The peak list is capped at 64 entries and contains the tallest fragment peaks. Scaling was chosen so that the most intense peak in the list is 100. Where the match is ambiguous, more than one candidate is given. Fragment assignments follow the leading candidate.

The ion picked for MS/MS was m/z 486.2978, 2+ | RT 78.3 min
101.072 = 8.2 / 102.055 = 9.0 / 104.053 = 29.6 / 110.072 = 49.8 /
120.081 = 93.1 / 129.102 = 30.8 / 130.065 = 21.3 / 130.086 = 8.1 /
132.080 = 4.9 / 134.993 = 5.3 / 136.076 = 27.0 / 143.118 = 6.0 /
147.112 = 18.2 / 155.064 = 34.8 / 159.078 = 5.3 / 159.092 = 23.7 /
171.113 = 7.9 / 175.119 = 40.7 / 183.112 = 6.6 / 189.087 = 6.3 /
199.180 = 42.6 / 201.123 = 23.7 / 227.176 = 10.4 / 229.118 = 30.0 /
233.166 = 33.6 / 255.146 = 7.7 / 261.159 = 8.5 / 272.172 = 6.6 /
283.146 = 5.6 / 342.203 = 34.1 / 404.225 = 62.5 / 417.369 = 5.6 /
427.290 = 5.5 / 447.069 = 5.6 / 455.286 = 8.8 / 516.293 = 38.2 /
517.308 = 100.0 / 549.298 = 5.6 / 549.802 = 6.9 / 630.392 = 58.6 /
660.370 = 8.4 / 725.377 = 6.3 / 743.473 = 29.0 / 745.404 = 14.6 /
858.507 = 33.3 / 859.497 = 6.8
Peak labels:
175.119 y_1
404.225 y_4
517.308 y_5
630.392 y_6
743.473 y_7
858.507 y_8
229.118 b_2
342.203 b_3
455.286 b_4
201.123 a_2
427.290 a_4
143.118 int. LG-CO
159.078 int. GT
171.113 int. LG
199.180 int. IL-CO
227.176 int. IL
Proposed peptides:
#1 LDILLGTAR (very high, 99%)
Molecular formula: C43H78N12O13
Calculated mass: 970.5811 Da
Error: -0.1 ppm
Bonds covered: 6 of 8
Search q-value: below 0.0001
Measured neutral mass: 970.581 Da
Residues the ladder does not order: G6-A8

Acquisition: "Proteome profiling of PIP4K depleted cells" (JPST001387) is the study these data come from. The sample analysed here came from Homo sapiens. Recorded for this sample: strain: U2OS; material: cells. Proteins were proteolysed with trypsin. Instrument for these spectra: Q Exactive.